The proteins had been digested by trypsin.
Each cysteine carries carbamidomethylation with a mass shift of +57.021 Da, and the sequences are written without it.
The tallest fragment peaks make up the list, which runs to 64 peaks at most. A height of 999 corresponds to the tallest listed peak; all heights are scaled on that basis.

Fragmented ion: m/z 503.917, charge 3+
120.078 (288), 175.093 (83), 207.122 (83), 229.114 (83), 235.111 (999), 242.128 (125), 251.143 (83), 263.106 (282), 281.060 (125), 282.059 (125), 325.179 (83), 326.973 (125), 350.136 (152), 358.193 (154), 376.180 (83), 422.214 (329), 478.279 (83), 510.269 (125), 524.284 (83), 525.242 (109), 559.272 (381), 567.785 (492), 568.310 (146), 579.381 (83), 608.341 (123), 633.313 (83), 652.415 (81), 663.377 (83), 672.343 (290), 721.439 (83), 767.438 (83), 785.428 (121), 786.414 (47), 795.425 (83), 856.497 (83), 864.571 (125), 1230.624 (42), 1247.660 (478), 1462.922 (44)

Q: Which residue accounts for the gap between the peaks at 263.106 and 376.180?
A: The two peaks differ by 113.074; this matches leucine or isoleucine (L/I), residue mass 113.084.

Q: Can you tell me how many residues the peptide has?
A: Length: 12 residues.

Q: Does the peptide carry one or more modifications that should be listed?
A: Yes. To report: oxidation on M10.

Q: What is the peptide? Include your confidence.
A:
* DFIDSFLIHM(+15.99)QK - very strong

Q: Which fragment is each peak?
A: a2 at 235.111 | y9(2+) at 567.785 | y10 at 1247.660 | y4 at 559.272 | y3 at 422.214 | y5 at 672.343 | Imm-F at 120.078 | b2 at 263.106 | int. DSF at 350.136 | y8(2+) at 510.269 | y6 at 785.428 | b3 at 376.180 | y6-CH4SO at 721.439 | y10-NH3 at 1230.624

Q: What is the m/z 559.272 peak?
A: The peak at m/z 559.272 belongs to y4, i.e. the last 4 residues (HMQK), charge 1+.

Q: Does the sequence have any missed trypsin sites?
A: Missed sites: 0.

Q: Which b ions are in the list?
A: b2 and b3.

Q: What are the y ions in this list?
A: y3, y4, y5, y6, y8, y9 and y10.